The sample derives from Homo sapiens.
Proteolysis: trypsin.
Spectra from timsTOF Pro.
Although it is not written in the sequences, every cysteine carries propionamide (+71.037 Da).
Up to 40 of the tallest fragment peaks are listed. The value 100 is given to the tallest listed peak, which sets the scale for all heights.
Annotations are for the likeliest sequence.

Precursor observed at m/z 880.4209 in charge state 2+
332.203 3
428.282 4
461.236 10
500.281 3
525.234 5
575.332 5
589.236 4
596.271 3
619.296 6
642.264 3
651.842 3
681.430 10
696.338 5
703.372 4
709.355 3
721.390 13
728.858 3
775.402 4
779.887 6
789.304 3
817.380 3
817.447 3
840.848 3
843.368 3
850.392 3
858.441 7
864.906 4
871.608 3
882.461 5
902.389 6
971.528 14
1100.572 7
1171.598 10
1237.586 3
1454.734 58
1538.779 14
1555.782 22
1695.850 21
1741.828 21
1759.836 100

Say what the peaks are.
mz,ion
1759.836,precursor+
1454.734,y_13+
1555.782,y_14+
971.528,y_8+
1538.779,y_14-NH3+
721.390,y_6+
461.236,y_4+
1171.598,y_10+
858.441,y_7+
1100.572,y_9+
902.389,b_9+
589.236,b_6+
703.372,y_6-H2O+
789.304,b_8+
596.271,b_7-CH4SO+
642.264,b_7-H2O+

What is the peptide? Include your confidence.
GM[Oxidation]TPGEAEIHFLENAK - confident, 99%

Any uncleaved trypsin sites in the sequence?
Zero missed sites.

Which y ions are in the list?
y4, y6, y7, y8, y9, y10, y13 and y14.

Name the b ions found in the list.
b6, b8 and b9.